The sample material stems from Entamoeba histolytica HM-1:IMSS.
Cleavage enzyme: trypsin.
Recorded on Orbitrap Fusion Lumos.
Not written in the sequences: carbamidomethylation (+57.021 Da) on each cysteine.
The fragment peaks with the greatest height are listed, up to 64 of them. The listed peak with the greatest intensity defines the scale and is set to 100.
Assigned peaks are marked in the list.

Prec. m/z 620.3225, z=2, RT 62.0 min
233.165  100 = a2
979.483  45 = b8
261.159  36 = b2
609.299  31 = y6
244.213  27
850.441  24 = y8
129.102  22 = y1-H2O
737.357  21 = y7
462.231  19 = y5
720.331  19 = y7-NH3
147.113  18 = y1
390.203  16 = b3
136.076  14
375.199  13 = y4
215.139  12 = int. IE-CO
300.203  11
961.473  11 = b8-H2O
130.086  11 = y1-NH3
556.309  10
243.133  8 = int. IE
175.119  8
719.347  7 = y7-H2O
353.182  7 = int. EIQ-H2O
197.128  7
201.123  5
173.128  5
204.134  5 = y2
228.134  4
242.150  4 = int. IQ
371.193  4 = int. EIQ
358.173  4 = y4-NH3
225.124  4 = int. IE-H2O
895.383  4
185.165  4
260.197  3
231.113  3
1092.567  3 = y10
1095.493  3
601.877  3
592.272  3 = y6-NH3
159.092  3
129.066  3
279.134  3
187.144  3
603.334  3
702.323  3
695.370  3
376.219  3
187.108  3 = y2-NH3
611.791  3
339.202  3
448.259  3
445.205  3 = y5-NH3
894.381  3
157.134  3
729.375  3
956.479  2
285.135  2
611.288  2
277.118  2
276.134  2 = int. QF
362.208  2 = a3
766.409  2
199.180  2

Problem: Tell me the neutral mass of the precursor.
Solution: 1238.630 Da, calculated as (m/z − 1.00728) × 2.

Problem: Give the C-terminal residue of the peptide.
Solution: It is lysine (K).

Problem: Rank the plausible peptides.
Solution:
* FIEIQFSNGGK (0.99)